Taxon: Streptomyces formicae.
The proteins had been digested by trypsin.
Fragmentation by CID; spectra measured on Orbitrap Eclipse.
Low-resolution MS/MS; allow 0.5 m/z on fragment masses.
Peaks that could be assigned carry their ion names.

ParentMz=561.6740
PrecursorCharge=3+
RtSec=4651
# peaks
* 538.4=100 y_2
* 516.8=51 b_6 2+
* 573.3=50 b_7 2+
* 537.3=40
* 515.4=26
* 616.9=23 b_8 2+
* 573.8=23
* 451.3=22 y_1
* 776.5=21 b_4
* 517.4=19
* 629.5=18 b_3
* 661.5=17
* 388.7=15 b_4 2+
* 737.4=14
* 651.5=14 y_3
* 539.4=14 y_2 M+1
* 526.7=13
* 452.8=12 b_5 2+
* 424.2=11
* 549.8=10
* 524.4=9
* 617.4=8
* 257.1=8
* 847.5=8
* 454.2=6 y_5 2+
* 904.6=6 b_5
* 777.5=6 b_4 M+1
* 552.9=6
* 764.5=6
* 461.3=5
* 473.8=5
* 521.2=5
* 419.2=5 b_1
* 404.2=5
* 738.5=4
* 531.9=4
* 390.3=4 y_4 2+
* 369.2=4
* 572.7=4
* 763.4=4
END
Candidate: [TMTpro]-NPLFQQISK[TMTpro]
Estimated confidence: 0.99
Other candidates: nothing close
Mass error: -0.6 ppm; Protein: Polyketide cyclase (KY5_6658, A0A291QJJ2); Residues: 68-76; Taxon: Streptomyces formicae; Precursor neutral mass: 1682.000 Da; Stretches of unproven order: P2-L3